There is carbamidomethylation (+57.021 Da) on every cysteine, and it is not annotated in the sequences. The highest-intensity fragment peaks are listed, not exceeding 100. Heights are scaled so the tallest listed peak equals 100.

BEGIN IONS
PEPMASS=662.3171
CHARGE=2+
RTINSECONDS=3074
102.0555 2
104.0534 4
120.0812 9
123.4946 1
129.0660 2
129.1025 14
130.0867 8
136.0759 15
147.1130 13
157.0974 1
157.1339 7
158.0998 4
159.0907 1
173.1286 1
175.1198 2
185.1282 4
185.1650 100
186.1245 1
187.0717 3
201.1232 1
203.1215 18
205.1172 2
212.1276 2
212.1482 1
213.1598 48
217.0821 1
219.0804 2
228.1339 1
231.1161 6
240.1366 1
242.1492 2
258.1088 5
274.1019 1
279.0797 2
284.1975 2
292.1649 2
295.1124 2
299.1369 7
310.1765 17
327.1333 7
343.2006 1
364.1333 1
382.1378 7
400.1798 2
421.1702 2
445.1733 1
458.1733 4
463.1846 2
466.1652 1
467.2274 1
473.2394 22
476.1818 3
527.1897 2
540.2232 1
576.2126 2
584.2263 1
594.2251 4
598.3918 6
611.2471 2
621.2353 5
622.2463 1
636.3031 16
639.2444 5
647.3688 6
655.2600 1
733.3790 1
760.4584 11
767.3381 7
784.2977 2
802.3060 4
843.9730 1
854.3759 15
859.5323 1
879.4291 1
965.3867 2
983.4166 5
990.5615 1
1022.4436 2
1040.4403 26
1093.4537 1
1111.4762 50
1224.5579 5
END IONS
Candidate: VLAGESMYYYK 99%
PTMs: none
Precursor mass error: -1.5 ppm
Matched intensity: 76%
Bonds covered: 10 of 10
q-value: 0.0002
Protein's organism: Clostridioides difficile
Observed mass: 1322.620 Da
Order taken from the database: none
Marked peaks: a2 (185.1650) | y9 (1111.4762) | b2 (213.1598) | y8 (1040.4403) | y3 (473.2394) | y2 (310.1765) | y4 (636.3031) | Y immonium (136.0759) | y6 (854.3759) | y1-H2O (129.1025) | y1 (147.1130) | y1-NH3 (130.0867) | internal LA-CO (157.1339) | internal YY (327.1333) | y5 (767.3381) | internal YY-CO (299.1369) | y7 (983.4166) | internal AGE (258.1088) | y10 (1224.5579) | internal MYYY (621.2353) | internal LA (185.1282) | internal MYY (458.1733) | M immonium (104.0534) | internal GE (187.0717) | internal AG (129.0660) | b3 (284.1975) | internal SM (219.0804) | E immonium (102.0555) | internal MY (295.1124) | y2-H2O (292.1649) | internal LAG (242.1492) | internal GES (274.1019) | internal ES (217.0821)

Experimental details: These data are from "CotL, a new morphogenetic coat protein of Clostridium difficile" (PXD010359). The sample was sourced from Clostridioides difficile 630. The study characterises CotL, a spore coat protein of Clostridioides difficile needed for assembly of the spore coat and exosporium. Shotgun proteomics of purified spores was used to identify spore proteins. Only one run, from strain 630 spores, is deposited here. Sample details: strain: 630; material: spores; extract: total spore proteins, urea 8 M. Cleaved with trypsin. Fragment spectra were generated by HCD and measured on Q Exactive HF.